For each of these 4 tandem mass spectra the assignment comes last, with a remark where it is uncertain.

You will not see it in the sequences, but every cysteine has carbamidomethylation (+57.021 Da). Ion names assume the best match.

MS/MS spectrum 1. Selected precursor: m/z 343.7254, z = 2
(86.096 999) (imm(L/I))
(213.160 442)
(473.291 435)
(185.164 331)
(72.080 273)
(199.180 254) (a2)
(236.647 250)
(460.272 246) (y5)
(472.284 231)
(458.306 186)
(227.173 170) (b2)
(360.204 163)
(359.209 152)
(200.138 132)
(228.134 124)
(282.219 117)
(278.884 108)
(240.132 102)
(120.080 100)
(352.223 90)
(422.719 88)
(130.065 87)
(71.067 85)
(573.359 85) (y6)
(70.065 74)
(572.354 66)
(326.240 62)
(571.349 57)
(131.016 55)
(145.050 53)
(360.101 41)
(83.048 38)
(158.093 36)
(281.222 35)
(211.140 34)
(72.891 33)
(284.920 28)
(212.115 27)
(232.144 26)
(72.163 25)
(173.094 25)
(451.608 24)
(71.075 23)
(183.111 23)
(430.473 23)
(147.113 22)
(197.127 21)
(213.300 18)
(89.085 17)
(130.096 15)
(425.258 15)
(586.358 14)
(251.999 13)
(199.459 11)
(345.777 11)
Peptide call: LLIAGSI (confidence 15%) / LLLAGSL (confidence 15%) / LLLAGSI (confidence 15%) / IILAGSL (confidence 15%)
Measured neutral mass: 685.436 Da

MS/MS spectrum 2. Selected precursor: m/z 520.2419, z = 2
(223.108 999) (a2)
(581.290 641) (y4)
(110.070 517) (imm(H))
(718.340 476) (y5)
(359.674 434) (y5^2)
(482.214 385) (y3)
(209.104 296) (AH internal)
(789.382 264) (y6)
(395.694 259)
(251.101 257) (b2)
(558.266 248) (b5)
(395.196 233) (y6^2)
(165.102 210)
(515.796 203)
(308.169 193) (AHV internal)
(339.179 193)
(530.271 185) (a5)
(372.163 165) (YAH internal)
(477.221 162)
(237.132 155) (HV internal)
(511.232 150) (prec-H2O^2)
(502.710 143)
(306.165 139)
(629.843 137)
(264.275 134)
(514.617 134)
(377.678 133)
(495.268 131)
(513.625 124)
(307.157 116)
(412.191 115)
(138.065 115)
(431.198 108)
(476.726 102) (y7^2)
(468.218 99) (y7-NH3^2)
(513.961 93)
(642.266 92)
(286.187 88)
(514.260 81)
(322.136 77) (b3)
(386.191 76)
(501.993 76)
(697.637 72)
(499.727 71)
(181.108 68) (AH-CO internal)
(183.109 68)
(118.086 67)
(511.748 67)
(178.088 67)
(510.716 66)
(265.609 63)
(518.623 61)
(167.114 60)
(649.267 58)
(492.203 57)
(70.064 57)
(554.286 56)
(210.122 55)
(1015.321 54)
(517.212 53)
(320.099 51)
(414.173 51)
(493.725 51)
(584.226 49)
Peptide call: SYAHVFCR (confidence 98%)
Formula: C46H66N14O12S
Measured neutral mass: 1038.469 Da
Order not fixed by the main ion series: F6-R8

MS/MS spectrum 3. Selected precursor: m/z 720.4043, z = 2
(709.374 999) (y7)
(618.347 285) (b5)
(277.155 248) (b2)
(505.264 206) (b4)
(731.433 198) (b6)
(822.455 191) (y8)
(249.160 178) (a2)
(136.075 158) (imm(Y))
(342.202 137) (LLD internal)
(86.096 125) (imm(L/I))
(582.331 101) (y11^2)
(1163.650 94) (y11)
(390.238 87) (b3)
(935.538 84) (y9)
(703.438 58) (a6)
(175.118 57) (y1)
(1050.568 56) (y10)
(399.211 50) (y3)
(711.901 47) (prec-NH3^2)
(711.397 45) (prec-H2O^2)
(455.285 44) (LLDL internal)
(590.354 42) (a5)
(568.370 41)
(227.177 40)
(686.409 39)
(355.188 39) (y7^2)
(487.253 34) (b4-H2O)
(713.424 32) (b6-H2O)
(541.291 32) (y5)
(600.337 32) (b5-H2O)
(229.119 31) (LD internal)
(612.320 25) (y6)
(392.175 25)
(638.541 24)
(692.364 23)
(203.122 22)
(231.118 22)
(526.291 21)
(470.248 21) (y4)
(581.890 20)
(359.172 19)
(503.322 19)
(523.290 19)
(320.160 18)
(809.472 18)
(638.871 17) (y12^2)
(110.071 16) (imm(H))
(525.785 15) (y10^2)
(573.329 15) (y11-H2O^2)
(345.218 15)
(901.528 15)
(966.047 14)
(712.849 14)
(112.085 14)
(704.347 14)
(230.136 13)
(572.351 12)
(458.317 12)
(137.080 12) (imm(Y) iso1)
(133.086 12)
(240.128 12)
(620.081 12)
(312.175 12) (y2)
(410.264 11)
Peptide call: YLLDLLPAAASHR (confidence 99%)
Formula: C66H106N18O18
Measured neutral mass: 1438.794 Da
Order not fixed by the main ion series: none

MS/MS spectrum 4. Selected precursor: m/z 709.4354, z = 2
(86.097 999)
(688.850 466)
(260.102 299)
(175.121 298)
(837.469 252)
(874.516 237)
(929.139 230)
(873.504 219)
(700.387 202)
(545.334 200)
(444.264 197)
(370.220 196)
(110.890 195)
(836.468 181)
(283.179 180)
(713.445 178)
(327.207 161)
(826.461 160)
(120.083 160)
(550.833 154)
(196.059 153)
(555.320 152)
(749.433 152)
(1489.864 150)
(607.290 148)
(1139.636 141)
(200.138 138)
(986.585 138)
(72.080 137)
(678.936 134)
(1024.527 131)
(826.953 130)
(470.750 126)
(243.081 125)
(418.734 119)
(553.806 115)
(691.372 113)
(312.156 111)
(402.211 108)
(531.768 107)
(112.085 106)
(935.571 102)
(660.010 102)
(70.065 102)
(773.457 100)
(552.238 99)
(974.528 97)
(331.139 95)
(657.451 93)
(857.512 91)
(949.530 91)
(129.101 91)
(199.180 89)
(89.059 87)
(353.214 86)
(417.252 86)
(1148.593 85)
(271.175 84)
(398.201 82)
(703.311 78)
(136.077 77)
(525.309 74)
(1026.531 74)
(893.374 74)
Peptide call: unknown
Measured neutral mass: 1416.856 Da

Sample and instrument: The digesting enzyme was trypsin. Fragmentation was carried out by CID.